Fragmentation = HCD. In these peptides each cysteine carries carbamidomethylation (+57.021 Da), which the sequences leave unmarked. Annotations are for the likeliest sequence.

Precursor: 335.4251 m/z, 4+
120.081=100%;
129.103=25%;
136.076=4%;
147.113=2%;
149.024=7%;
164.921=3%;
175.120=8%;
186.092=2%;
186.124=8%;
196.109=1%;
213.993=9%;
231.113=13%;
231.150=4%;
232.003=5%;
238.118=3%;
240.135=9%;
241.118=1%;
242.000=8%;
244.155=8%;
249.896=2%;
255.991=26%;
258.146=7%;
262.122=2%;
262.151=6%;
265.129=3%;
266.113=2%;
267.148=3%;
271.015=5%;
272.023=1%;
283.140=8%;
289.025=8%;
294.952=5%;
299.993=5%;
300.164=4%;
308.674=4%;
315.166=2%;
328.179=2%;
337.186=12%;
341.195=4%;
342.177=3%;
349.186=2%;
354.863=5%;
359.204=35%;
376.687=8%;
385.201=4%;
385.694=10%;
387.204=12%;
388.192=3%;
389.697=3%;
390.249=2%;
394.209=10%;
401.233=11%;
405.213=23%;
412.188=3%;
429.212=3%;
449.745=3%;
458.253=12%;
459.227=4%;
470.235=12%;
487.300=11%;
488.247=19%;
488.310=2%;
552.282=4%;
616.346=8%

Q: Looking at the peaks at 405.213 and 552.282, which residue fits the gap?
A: The observed gap, 147.069, agrees with the residue mass of phenylalanine (F), 147.068.

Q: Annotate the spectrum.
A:
120.081	immonium F
359.204	y(3)
405.213	b(3)
488.247	y(4)
470.235	y(4)-H2O
337.186	y(6)^2
387.204	b(3)-H2O
385.694	y(7)-NH3^2
394.209	y(7)^2
240.135	b(2)-H2O
175.120	y(1)
616.346	y(5)
186.124	internal GK
258.146	b(2)
262.151	y(2)
341.195	y(3)-H2O
459.227	y(8)-NH3^2
300.164	y(5)-NH3^2
308.674	y(5)^2
385.201	y(7)-H2O^2
552.282	b(4)
388.192	b(3)-NH3
429.212	internal NGKE
342.177	y(3)-NH3
315.166	internal GKE
328.179	y(6)-H2O^2
241.118	b(2)-NH3

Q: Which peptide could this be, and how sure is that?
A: KEFFNGKEPSR [99%]

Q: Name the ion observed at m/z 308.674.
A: m/z 308.674 is due to y(5)^2, that is, the last 5 residues (KEPSR), charge 2+.

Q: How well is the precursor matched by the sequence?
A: Compared with the calculated m/z (335.4255), the error amounts to -1.1 ppm.

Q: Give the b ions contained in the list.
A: b2, b3 and b4.